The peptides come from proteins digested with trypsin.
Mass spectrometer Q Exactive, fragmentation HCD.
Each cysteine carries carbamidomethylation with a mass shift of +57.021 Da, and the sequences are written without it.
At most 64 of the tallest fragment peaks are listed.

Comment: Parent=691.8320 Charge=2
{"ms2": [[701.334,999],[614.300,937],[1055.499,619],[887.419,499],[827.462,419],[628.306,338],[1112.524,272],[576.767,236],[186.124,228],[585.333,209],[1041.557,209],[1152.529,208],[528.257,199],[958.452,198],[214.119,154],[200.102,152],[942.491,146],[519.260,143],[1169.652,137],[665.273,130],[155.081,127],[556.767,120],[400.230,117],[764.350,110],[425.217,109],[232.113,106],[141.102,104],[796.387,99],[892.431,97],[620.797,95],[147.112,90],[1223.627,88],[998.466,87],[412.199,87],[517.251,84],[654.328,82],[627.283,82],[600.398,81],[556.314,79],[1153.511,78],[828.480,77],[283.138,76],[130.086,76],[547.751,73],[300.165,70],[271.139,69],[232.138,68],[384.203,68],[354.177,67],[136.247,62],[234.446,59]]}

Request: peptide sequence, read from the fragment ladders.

Neutral precursor mass: 1381.649 Da, from m/z 691.8320 at charge 2+.

y ladder as read from the C-terminus, with water plus a proton (19.018) as the base:
y2 232.138: +213.120 = a gap that fits G + R, or N + V (order open)
y ion 517.251: +285.113 = a gap, not read here
y ion 614.300: +97.049 = P
y ion 701.334: +87.034 = S
y ion 887.419: +186.085 = W
y ion 958.452: +71.033 = A
y ion 1055.499: +97.047 = P
y ion 1112.524: +57.025 = G
MH+ exceeds the last y ion by 270.13, corresponding to a gap that fits N + R (order open)

b series from the N-terminal end, starting value H+ (1.007):
b ion 200.102: +199.095 = a gap that fits A + Q (order open)
b ion 271.139: +71.037 = A
b ion 425.217: +154.078 = a gap that fits G + P (order open)

Result: [199.095 Da]AGPAWSP[285.113 Da][213.120 Da], incomplete where a mass is shown.

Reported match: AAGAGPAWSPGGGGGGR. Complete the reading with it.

199.095: AAG, 199.096 by calculation
285.113: GGGGG, 285.107 by calculation
213.120: GR, 213.123 by calculation
The peptide's calculated mass is 1381.649 Da.

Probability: 0.99
Identified fragments: 155.081 -> internal GP, 200.102 -> b3, 232.138 -> y2, 271.139 -> b4, 283.138 -> internal GAGP, 412.199 -> internal GPAW, 425.217 -> b6, 517.251 -> y7, 528.257 -> y12++, 547.751 -> y13-H2O++, 556.767 -> y13++, 614.300 -> y8, 620.797 -> y15++, 701.334 -> y9, 887.419 -> y10, 958.452 -> y11, 1055.499 -> y12, 1112.524 -> y13